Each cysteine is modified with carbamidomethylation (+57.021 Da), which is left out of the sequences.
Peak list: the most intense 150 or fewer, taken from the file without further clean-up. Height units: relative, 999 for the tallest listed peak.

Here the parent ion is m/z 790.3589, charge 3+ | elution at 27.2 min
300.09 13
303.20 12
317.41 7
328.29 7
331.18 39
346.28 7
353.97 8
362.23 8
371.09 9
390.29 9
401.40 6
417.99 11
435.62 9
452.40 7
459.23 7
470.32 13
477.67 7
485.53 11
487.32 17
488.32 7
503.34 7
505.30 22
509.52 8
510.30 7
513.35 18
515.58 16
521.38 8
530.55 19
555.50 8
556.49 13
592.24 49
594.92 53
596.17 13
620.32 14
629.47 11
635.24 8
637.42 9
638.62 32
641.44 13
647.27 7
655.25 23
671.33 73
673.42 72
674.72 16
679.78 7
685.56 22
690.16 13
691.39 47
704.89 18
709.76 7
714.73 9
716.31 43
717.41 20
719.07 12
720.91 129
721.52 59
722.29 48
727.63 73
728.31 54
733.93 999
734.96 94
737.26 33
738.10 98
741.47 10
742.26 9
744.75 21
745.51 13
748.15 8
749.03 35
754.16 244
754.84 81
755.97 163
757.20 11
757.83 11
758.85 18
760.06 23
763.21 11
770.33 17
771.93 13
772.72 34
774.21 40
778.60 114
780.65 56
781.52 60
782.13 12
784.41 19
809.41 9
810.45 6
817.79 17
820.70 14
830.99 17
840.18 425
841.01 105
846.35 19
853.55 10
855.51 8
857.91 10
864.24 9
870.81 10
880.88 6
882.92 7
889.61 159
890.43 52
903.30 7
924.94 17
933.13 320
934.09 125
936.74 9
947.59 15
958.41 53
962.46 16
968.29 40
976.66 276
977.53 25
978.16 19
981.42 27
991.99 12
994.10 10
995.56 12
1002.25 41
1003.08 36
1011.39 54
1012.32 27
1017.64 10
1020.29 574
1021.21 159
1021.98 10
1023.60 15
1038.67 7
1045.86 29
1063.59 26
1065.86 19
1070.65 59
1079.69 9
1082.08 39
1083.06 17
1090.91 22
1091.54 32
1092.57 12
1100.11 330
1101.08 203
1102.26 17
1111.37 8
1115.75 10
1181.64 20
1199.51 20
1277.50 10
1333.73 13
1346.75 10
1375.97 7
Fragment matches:
  716.31 y6
  594.92 y11++
  638.62 y12++ +S
  754.16 y14++ +CA
  840.18 y16++ +TA
  889.61 y17++ +V
  933.13 y18++ +S
  976.66 y19++ +S
  1020.29 y20++ +S
  1100.11 y21++ +C
  733.93 y21+++
  331.18 b3 +GIC
  505.30 b5 +SS
  592.24 b6 +S
  691.39 b7 +V
  717.41 y6 M+1
Match: GICSSSVTACASGTNSIGEAFHR
Confidence in the match: 99%
Mods: only the fixed ones; Chemical formula: C95H153N31O36S2; Matched intensity: 50%; Backbone bonds with an ion: 10 of 22; Neutral mass: 2368.055 Da; Residues whose order the peaks leave open: G1-I2, T8-A9, C10-A11, G13-I17, G18-R23

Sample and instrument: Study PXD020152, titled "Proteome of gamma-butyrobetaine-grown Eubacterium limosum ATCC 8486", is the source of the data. The sample comes from Eubacterium limosum. Experimental condition: strain: ATCC 8486; genome: CP019962.1; material: cells; treatment: gamma-butyrobetaine as growth substrate; dose: 50 mM; medium: defined anaerobic low salt medium. Proteolytic enzyme: trypsin. Analysis was carried out on Orbitrap Fusion. Low-resolution MS/MS; allow 0.5 m/z on fragment masses.